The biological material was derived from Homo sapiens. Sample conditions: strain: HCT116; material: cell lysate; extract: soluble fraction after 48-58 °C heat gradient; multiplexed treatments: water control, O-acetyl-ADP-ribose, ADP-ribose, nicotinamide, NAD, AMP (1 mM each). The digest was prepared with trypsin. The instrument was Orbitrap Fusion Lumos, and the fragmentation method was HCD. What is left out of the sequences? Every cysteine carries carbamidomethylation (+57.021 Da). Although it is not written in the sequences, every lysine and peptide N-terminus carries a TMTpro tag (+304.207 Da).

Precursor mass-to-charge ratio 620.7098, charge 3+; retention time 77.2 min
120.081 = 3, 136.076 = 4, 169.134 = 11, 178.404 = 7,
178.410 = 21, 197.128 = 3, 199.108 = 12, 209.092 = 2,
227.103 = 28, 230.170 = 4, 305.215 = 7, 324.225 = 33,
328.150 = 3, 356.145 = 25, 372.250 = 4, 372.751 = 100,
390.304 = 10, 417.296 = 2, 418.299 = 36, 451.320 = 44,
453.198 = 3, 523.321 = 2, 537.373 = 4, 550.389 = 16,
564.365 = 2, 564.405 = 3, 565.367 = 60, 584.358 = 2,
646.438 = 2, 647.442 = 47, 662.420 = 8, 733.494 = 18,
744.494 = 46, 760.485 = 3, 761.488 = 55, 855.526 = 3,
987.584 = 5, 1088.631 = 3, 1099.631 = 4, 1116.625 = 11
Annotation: 451.320: y1 +K; 550.389: y2 +V; 647.442: y3 +P; 324.225: y3 2+; 744.494: y4 +P; 372.751: y4 2+; 1099.631: y7 +PEE; 418.299: b1 +I; 565.367: b2 +F; 662.420: b3 +P; 761.488: b4 +V; 987.584: b6 +PE; 1116.625: b7 +E; 855.526: y5-H2O; 390.304: a1; 537.373: a2; 733.494: a4; 1088.631: a7; 169.134: int PV-CO; 197.128: int PV; 199.108: int PE-CO; 209.092: int PE-H2O; 227.103: int PE; 356.145: int PEE; 453.198: int PEEP; 120.081: immonium F; 305.215: cleaved tag
Candidates:
1. IFPVPEEPPVK | 99%
Mods: only the fixed ones
Bonds covered: 9 of 10
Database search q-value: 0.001
Protein's organism: Homo sapiens
Neutral mass: 1859.108 Da
Residues whose order the peaks leave open: P5-E6